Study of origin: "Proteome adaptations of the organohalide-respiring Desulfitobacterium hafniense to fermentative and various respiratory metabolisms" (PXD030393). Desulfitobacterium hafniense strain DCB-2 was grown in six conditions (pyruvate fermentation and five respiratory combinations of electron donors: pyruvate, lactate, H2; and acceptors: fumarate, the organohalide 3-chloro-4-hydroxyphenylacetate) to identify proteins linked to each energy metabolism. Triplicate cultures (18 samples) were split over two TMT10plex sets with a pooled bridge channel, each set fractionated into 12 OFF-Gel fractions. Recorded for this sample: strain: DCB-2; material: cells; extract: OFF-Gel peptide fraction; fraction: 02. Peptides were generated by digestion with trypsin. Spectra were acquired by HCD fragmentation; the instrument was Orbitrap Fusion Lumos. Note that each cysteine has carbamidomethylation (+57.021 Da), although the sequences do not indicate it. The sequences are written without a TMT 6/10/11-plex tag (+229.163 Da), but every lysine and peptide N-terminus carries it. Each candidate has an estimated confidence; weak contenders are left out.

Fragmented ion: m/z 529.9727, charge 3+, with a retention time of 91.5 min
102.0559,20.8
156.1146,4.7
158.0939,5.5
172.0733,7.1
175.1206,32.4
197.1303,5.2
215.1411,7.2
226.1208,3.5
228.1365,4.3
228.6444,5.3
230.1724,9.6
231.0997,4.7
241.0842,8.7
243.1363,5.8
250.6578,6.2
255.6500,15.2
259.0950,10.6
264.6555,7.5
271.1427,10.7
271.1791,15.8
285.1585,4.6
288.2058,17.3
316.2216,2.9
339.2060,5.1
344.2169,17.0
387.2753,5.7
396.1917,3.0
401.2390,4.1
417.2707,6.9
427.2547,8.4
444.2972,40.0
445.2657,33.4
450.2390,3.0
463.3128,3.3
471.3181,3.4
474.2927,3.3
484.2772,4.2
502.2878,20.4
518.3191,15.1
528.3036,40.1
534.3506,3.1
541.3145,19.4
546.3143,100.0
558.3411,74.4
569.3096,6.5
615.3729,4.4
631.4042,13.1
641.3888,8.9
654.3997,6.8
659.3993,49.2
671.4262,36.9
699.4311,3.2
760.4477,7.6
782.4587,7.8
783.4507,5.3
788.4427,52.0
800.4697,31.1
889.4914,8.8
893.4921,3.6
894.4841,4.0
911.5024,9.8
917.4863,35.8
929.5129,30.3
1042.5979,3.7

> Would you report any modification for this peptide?
The answer is no.

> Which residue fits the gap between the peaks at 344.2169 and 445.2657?
The gap equals 101.0488 and corresponds to threonine (T), which has a residue mass of 101.0477.

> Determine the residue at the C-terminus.
Arginine, written R.

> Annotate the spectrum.
175.1206 [y1], 288.2058 [y2], 387.2753 [y3], 444.2972 [y4], 558.3411 [y5], 671.4262 [y6], 800.4697 [y7], 929.5129 [y8], 1042.5979 [y9], 344.2169 [b1], 445.2657 [b2], 546.3143 [b3], 659.3993 [b4], 788.4427 [b5], 917.4863 [b6], 158.0939 [y1-NH3], 271.1791 [y2-NH3], 541.3145 [y5-NH3], 654.3997 [y6-NH3], 782.4587 [y7-H2O], 783.4507 [y7-NH3], 911.5024 [y8-H2O], 427.2547 [b2-H2O], 528.3036 [b3-H2O], 641.3888 [b4-H2O], 316.2216 [a1], 417.2707 [a2], 518.3191 [a3], 631.4042 [a4], 760.4477 [a5], 889.4914 [a6], 172.0733 [int(NG)], 197.1303 [int(TI-H2O)], 215.1411 [int(TI)], 228.1365 [int(LN)], 231.0997 [int(EE-CO)], 241.0842 [int(EE-H2O)], 243.1363 [int(IE)], 259.0950 [int(EE)], 271.1427 [int(NGV)], 285.1585 [int(LNG)], 102.0559 [imm. E], 230.1724 [intact tag]

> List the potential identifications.
NTTIEELNGVLR
Estimated probability: 99%
Alternative assignments: none found

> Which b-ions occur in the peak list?
b1, b2, b3, b4, b5 and b6.

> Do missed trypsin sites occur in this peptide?
The peptide contains none.